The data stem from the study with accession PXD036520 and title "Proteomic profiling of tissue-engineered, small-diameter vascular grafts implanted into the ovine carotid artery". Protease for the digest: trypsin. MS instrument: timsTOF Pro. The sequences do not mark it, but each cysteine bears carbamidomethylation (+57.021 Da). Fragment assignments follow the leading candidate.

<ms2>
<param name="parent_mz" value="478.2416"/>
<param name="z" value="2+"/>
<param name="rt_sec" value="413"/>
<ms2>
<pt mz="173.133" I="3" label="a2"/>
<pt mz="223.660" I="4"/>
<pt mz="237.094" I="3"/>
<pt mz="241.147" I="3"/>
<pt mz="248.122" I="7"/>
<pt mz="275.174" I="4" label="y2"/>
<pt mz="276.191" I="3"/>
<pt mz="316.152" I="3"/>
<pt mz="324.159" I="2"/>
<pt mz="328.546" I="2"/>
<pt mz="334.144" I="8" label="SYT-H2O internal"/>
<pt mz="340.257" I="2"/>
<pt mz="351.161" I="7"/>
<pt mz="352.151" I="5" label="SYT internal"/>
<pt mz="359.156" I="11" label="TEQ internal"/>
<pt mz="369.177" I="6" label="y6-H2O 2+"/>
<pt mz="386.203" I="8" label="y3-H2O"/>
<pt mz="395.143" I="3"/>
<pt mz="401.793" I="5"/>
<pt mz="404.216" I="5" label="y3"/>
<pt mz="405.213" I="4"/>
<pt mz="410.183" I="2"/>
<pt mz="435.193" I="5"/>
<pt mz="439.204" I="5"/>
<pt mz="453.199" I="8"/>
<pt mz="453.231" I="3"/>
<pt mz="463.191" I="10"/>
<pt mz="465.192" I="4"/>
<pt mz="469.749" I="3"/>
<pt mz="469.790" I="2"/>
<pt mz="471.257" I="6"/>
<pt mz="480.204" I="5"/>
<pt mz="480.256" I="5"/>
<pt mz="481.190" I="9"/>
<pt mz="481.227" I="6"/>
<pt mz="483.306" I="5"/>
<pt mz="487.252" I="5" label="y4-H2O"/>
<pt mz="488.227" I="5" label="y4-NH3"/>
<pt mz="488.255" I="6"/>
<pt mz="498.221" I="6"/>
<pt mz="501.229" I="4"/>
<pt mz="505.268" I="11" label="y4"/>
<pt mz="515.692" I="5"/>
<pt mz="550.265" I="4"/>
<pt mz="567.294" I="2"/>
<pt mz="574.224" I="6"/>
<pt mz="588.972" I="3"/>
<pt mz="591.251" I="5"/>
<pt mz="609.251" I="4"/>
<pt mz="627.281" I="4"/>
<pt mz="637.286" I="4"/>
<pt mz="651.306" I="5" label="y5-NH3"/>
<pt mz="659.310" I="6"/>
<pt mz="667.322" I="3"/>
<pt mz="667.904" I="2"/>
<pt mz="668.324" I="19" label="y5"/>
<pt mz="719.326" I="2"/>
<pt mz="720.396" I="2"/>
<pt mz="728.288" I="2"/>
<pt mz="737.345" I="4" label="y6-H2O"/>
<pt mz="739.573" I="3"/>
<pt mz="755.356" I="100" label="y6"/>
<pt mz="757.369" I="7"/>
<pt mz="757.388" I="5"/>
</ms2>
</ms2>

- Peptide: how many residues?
  The peptide is 8 residues long.

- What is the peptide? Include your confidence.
  TVSYTEQK - 0.99

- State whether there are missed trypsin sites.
  Missed sites: 0.